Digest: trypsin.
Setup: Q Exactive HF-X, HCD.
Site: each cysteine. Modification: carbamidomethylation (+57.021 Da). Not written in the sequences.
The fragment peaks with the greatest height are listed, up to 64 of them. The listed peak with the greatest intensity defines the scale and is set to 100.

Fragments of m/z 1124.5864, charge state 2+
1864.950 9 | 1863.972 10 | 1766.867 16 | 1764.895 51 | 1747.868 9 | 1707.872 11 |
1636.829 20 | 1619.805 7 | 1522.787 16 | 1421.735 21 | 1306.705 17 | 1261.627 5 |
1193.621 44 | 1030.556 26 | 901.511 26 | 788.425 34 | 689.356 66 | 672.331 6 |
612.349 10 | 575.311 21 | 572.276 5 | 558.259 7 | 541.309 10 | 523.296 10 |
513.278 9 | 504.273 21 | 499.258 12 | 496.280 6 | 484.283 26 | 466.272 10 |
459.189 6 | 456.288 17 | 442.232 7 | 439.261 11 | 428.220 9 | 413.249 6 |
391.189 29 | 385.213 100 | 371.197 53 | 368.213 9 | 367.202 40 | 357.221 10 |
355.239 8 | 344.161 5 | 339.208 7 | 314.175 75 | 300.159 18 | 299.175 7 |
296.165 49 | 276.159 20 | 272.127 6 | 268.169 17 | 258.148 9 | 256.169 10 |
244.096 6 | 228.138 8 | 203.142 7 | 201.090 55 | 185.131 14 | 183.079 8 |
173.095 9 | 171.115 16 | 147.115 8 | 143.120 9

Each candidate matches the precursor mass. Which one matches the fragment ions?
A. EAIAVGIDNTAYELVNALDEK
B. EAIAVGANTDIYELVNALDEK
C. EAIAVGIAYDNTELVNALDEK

Answer: B

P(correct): 0.99
Assignments: 147.115 = y1 | 276.159 = y2 | 391.189 = y3 | 504.273 = y4 | 575.311 = y5 | 689.356 = y6 | 788.425 = y7 | 901.511 = y8 | 1030.556 = y9 | 1193.621 = y10 | 1306.705 = y11 | 1421.735 = y12 | 1522.787 = y13 | 1636.829 = y14 | 1707.872 = y15 | 1764.895 = y16 | 1863.972 = y17 | 201.090 = b2 | 314.175 = b3 | 385.213 = b4 | 484.283 = b5 | 541.309 = b6 | 612.349 = b7 | 258.148 = y2-H2O | 672.331 = y6-NH3 | 1619.805 = y14-NH3 | 1747.868 = y16-NH3 | 183.079 = b2-H2O | 296.165 = b3-H2O | 367.202 = b4-H2O | 466.272 = b5-H2O | 523.296 = b6-H2O | 173.095 = a2 | 357.221 = a4 | 456.288 = a5 | 143.120 = int. AV-CO | 171.115 = int. AV | 185.131 = int. AI | 228.138 = int. AVG | 256.169 = int. AIA | 299.175 = int. NAL | 300.159 = int. ALD | 344.161 = int. GANT | 355.239 = int. AIAV